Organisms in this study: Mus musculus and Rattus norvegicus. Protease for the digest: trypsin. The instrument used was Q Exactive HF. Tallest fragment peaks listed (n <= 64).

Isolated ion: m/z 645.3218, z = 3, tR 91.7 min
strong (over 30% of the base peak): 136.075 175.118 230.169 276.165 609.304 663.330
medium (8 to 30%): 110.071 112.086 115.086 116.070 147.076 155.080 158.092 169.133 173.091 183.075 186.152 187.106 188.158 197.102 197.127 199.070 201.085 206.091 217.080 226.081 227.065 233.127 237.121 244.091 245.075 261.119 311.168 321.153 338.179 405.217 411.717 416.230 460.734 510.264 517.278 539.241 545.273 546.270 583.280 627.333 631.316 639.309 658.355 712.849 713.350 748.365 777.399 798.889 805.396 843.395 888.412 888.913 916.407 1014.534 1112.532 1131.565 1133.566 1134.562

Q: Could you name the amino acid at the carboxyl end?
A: Arginine (R)

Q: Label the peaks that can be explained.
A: y1 at 175.118; y2 at 338.179; y4 at 510.264; y5 at 639.309; y7 at 916.407; y9 at 1112.532; y11²⁺ at 663.330; b3 at 609.304; b5²⁺ at 411.717; b10²⁺ at 712.849; b11²⁺ at 748.365; b12²⁺ at 798.889; y1-NH3 at 158.092; y2-NH3 at 321.153; b5-NH3 at 805.396; internal AT-H2O at 155.080; internal PV-CO at 169.133; internal AT at 173.091; internal EA-H2O at 183.075; internal PV at 197.127; internal TD-H2O at 199.070; internal EA at 201.085; internal TD at 217.080; internal PVN at 311.168; imm. R-NH3 at 112.086; imm. Y at 136.075; cleaved tag at 230.169; b10²⁺ 13C at 713.350

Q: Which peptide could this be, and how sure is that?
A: (+229.16)-YTDGRPVNYEATYR
ID confidence: near certain, 99%

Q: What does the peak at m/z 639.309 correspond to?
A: m/z 639.309 represents y5, namely the last 5 residues (EATYR), charge 1+.